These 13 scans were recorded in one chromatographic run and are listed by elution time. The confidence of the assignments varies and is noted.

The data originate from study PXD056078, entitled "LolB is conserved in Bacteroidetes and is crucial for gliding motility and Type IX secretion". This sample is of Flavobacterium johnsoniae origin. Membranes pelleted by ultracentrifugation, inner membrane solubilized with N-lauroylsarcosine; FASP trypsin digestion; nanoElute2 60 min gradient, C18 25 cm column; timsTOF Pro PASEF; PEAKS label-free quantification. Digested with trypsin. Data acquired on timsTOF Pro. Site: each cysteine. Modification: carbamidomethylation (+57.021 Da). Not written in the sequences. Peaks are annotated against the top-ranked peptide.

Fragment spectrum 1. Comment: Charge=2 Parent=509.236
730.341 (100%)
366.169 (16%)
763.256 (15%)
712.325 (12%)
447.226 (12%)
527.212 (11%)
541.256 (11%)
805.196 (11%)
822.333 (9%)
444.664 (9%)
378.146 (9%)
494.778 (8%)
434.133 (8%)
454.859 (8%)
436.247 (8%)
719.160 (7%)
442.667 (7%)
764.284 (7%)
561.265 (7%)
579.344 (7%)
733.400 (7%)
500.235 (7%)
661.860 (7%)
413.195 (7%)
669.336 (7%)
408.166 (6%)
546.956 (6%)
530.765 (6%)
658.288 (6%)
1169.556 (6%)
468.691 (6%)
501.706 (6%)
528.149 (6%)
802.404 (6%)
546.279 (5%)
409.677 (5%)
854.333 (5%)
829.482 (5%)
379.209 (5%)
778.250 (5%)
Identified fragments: -
First choice: no reliable match

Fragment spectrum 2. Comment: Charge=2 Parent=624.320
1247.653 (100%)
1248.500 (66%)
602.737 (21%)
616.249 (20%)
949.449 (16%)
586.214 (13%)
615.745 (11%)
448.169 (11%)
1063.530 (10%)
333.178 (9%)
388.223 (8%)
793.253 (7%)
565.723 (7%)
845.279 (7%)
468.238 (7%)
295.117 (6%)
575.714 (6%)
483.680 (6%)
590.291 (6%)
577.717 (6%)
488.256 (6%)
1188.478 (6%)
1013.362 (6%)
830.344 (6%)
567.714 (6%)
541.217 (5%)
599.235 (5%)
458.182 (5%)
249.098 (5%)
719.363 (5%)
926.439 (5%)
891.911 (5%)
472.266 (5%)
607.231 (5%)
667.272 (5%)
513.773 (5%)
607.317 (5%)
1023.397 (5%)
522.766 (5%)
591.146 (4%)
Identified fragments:
m/z 333.178: y3
m/z 719.363: y7
m/z 949.449: y9
m/z 522.766: y10-H2O++
m/z 1247.653: precursor
First choice: GKITEADSIADK 50%

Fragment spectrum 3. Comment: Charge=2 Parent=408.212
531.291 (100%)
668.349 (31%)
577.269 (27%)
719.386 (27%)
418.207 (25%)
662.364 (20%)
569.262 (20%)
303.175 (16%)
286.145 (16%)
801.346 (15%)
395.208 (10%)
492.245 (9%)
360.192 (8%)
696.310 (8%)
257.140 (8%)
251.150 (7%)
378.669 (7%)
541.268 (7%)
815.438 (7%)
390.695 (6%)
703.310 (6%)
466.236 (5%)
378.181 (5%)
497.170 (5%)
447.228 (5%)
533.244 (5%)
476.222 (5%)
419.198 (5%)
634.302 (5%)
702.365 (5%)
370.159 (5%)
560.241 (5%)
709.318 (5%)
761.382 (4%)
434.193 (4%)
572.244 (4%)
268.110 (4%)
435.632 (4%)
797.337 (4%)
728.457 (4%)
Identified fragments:
m/z 303.175: y3
m/z 418.207: y4
m/z 531.291: y5
m/z 668.349: y6
m/z 257.140: a2
First choice: FHLDGAR 99%
PTMs: none

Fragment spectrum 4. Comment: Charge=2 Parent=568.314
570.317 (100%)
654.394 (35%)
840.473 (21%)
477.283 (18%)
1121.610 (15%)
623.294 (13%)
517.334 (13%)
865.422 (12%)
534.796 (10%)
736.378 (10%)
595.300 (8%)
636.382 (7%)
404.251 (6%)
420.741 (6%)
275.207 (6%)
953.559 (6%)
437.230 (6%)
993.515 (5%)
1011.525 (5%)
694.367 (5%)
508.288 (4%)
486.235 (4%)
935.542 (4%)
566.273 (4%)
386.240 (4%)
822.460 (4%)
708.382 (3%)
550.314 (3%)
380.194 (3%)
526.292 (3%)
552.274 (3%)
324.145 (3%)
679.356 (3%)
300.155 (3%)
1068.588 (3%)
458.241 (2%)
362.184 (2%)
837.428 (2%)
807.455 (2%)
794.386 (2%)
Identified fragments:
m/z 636.382: y5
First choice: IANNSLVNYK 50%

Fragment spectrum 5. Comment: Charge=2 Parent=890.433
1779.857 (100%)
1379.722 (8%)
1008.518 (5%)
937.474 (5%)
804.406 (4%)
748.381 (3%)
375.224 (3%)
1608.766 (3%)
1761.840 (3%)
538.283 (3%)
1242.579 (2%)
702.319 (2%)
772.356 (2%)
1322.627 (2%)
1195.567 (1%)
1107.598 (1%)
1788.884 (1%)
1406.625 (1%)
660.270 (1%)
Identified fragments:
m/z 375.224: y3
m/z 538.283: y4
m/z 937.474: y7
m/z 1008.518: y8
m/z 1107.598: y9
m/z 1379.722: y12
m/z 804.406: y14++
m/z 772.356: b8
m/z 1242.579: b12
m/z 1779.857: precursor
First choice: GDIDGSQVAHVYYVEK 90%
PTMs: none

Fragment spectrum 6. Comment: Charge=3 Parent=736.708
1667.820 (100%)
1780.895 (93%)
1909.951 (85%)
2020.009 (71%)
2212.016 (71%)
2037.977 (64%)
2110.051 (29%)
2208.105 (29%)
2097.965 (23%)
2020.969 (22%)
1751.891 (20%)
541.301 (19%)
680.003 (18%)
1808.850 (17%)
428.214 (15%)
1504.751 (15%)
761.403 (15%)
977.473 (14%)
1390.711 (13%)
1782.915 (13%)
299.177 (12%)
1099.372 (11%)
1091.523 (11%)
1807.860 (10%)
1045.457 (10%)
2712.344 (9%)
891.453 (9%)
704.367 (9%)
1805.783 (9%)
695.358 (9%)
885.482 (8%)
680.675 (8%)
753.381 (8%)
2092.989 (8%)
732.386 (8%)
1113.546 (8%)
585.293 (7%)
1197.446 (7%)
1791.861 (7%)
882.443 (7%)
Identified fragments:
m/z 761.403: y7
m/z 977.473: y9
m/z 1091.523: y10
m/z 695.358: y13++
m/z 1504.751: y14
m/z 1667.820: y15
m/z 1780.895: y16
m/z 1909.951: y17
m/z 2037.977: y18
m/z 680.003: y18+++
m/z 299.177: b3
m/z 428.214: b4
m/z 541.301: b5
m/z 704.367: b6
m/z 882.443: y16-NH3++
m/z 2020.009: y18-H2O
m/z 2020.969: y18-NH3
m/z 2208.105: precursor
First choice: VAQELYDGKLNSESDVLEAK 90%
PTMs: none | From protein: Membrane fusion protein, cobalt-zinc-cadmium efflux system (SAMN05444388_1217, A0A1M5VXF2)

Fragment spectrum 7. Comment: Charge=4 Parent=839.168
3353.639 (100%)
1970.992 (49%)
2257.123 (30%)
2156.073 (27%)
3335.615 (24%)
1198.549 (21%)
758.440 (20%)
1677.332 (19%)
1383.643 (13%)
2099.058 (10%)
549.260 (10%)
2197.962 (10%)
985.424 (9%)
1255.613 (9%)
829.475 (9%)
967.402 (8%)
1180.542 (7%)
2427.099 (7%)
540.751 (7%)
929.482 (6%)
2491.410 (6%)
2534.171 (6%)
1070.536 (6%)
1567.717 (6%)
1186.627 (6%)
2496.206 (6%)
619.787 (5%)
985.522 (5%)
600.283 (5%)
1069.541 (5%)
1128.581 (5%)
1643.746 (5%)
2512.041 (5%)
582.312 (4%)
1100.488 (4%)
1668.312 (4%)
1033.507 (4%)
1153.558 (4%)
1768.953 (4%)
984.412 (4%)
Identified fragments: -
First choice: none found

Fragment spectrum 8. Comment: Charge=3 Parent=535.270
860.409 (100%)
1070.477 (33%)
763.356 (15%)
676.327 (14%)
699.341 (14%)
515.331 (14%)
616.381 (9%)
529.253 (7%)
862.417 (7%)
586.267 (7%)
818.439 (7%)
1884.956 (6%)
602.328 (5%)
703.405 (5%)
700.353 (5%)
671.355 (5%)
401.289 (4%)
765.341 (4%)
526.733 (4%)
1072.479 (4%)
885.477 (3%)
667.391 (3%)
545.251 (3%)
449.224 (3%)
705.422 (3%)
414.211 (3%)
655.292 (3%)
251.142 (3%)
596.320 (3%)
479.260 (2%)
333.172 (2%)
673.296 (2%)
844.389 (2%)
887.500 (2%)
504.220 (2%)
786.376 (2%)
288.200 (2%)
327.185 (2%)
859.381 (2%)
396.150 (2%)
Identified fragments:
m/z 288.200: y2
m/z 401.289: y3
m/z 515.331: y4
m/z 616.381: y5
m/z 703.405: y6
m/z 818.439: y7
m/z 414.211: b3
m/z 586.267: b5
m/z 699.341: b6
m/z 786.376: b7
m/z 545.251: b10++
m/z 671.355: a6
First choice: LHYGDLSDSTNLIR 99%
PTMs: none | From protein: GDP-mannose 4,6-dehydratase (gmd, A0A1M5L362)

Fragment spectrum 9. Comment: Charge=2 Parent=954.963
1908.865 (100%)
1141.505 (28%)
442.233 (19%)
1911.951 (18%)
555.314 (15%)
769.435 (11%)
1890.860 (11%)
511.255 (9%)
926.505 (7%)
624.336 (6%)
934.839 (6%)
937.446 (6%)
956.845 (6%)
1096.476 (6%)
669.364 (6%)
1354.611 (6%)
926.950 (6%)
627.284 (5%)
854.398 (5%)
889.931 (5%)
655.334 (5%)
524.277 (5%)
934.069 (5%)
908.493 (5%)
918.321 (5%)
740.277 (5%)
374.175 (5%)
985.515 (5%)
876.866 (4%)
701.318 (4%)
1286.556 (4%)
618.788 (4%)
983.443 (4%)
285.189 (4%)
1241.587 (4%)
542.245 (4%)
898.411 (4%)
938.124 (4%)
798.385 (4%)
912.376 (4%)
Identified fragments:
m/z 511.255: y4
m/z 854.398: y7
m/z 983.443: y8
m/z 1141.505: y10
m/z 1354.611: y12
m/z 898.411: y17++
m/z 442.233: b5
m/z 555.314: b6
m/z 669.364: b7
m/z 926.505: b10
m/z 889.931: y17-NH3++
m/z 908.493: b10-H2O
First choice: IAGAELNVSAEDIDYSNK 90%
PTMs: none

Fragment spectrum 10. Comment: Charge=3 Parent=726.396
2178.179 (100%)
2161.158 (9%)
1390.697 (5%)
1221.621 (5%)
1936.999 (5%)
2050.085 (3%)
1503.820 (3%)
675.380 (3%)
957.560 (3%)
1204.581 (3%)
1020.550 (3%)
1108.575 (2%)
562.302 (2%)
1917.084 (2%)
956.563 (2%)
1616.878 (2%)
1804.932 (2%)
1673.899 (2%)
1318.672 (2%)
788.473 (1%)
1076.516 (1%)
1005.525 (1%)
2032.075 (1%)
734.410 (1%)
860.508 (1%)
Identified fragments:
m/z 562.302: y5
m/z 675.380: y6
m/z 788.473: y7
m/z 956.563: y9
m/z 1020.550: b9
m/z 1221.621: b11
m/z 1318.672: b12
m/z 2032.075: y19-NH3
m/z 1204.581: b11-NH3
First choice: KLGQVVEHESNPAILGMINK 90%
PTMs: none | From protein: Large ribosomal subunit protein uL30 (rpmD, A5FN03)

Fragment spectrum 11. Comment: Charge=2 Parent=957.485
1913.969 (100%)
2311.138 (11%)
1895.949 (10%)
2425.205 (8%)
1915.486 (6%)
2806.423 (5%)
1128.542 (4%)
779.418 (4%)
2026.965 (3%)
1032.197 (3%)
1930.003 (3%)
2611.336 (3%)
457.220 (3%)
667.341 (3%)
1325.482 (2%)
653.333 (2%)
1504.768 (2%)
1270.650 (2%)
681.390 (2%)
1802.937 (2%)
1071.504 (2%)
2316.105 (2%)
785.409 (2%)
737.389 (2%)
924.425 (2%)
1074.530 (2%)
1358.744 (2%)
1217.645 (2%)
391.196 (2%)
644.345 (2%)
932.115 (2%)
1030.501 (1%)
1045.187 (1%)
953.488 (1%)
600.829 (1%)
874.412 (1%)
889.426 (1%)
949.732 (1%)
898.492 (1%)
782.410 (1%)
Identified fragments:
m/z 391.196: y3
m/z 667.341: y5
m/z 785.409: b7
m/z 898.492: b8
m/z 1913.969: precursor
First choice: LGIDKEELYWYLDTR 90%
PTMs: none | From protein: Asparagine--tRNA ligase (asnS, A0A1M5TF72)

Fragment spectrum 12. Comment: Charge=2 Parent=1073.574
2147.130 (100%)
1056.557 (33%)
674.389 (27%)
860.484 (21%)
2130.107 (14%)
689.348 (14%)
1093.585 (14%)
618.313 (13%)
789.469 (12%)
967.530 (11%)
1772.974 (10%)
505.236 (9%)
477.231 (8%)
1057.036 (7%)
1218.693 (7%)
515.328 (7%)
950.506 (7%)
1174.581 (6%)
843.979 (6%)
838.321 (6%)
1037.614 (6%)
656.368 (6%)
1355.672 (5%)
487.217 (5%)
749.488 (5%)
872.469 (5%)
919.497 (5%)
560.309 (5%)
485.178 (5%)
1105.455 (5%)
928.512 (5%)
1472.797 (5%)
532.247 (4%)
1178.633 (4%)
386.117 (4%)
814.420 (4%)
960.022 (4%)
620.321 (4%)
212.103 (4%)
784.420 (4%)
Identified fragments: -
First choice: unidentified

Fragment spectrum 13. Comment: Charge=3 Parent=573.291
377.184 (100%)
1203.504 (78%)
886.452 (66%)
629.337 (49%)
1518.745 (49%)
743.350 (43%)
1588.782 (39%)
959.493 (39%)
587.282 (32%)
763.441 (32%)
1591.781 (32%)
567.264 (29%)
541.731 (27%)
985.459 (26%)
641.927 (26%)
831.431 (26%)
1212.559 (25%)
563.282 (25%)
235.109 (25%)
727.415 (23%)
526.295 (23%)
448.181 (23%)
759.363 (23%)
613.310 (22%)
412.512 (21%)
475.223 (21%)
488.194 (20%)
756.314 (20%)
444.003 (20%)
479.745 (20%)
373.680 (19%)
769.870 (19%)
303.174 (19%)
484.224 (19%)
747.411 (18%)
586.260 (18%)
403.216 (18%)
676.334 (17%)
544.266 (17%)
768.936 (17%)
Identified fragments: -
First choice: unidentified